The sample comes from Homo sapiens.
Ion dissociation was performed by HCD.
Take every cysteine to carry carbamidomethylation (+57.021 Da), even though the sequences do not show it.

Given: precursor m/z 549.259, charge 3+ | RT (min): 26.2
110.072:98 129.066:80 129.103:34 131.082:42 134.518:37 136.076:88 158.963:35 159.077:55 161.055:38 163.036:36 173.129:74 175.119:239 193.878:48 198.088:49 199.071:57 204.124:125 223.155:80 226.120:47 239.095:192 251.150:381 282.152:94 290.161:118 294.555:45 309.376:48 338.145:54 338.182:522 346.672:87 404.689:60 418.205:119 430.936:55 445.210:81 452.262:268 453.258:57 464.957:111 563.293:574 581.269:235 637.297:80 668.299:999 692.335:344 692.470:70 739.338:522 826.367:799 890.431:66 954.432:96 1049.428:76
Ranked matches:
* HLSPQEQSASYQDR (99%)
Molecular formula: C68H104N22O26 | Intensity explained: 75% | Backbone bonds with an ion: 10 of 13 | Observed mass: 1644.755 Da
Peak labels: 175.119 is y1, 418.205 is y3, 581.269 is y4, 668.299 is y5, 739.338 is y6, 826.367 is y7, 954.432 is y8, 251.150 is b2, 338.182 is b3, 563.293 is b5, 282.152 is b5^2+, 692.335 is b6, 346.672 is b6^2+, 404.689 is y7-18^2+, 445.210 is b8-18^2+, 223.155 is a2, 131.082 is int(SA-28), 159.077 is int(SA), 226.120 is int(PQ), 110.072 is immonium H, 136.076 is immonium Y